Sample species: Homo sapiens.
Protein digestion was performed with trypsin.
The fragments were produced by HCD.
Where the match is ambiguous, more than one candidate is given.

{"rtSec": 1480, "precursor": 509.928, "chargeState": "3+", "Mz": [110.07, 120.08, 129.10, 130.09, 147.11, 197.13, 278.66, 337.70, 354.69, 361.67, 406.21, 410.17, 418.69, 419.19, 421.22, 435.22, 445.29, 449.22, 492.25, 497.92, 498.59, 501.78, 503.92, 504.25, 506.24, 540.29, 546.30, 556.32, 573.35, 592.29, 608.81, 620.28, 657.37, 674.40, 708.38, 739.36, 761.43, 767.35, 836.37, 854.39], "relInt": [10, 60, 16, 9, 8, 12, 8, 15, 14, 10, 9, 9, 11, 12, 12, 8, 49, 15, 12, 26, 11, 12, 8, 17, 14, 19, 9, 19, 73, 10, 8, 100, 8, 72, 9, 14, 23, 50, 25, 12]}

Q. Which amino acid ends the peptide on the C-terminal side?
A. Lysine, K.

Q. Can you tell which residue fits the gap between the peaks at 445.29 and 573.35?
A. The interval measures 128.06 and matches glutamine (Q), residue mass 128.06.

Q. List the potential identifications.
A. [Gln->pyro-Glu]-QISHGNFSTQARAK
Confidence: 99%
Next best: nothing close

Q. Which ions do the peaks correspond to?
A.
m/z 110.07: immonium H
m/z 120.08: immonium F
m/z 129.10: y1-H2O
m/z 130.09: y1-NH3
m/z 147.11: y1
m/z 197.13: a2
m/z 278.66: y5-NH3++
m/z 337.70: y6++
m/z 406.21: y11+++
m/z 418.69: b8-H2O++
m/z 419.19: b8-NH3++
m/z 421.22: a4
m/z 435.22: y12+++
m/z 445.29: y4
m/z 449.22: b4
m/z 503.92: p-H2O+++
m/z 504.25: p-NH3+++
m/z 506.24: b5
m/z 540.29: y10++
m/z 556.32: y5-NH3
m/z 573.35: y5
m/z 592.29: a6
m/z 608.81: y11++
m/z 620.28: b6
m/z 657.37: y6-NH3
m/z 674.40: y6
m/z 739.36: a7
m/z 761.43: y7
m/z 767.35: b7
m/z 836.37: b8-H2O
m/z 854.39: b8